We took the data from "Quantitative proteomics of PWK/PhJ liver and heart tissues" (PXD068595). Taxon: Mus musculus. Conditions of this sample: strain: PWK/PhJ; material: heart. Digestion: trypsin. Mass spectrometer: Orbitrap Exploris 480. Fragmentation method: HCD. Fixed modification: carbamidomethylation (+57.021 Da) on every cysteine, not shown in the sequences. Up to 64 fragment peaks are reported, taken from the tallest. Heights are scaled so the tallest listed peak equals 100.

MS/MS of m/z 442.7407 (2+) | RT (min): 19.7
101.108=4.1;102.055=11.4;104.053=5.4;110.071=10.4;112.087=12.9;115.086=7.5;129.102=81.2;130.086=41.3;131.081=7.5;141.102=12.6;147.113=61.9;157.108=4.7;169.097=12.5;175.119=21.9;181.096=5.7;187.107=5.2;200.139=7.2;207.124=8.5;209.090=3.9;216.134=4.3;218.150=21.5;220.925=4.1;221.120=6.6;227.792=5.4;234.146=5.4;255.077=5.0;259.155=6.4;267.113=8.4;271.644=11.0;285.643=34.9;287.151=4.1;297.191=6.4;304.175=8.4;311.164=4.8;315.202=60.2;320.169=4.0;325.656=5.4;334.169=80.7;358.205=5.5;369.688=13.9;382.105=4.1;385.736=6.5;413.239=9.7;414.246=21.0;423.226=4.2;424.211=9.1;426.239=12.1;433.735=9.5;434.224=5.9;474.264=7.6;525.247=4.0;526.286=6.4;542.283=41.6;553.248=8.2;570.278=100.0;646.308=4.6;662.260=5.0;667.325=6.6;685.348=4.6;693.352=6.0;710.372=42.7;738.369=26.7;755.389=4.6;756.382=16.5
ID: RFHEPAK
Confidence in the match: strong
Modified residues: none | Chemical formula: C40H61N13O10 | Error: +0.5 ppm | Intensity explained: 77% | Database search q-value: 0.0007 | Observed mass: 883.467 Da | Order taken from the database: R1-F2, H3-E4
Peak identities: 570.278 b4, 129.102 y1-H2O, 334.169 b5^2+, 147.113 y1, 315.202 y3, 710.372 a6, 542.283 a4, 130.086 y1-NH3, 285.643 b4^2+, 738.369 b6, 218.150 y2, 369.688 b6^2+, 112.087 imm(R-NH3), 141.102 internal PA-CO, 169.097 internal PA, 426.239 y4-H2O, 102.055 imm(E), 110.071 imm(H), 413.239 a3, 433.735 p-H2O^2+, 424.211 b3-NH3, 304.175 b2, 553.248 b4-NH3, 200.139 y2-H2O, 667.325 b5, 297.191 y3-H2O, 434.224 p-NH3^2+, 325.656 b5-NH3^2+, 423.226 b3-H2O, 101.108 imm(K), 287.151 b2-NH3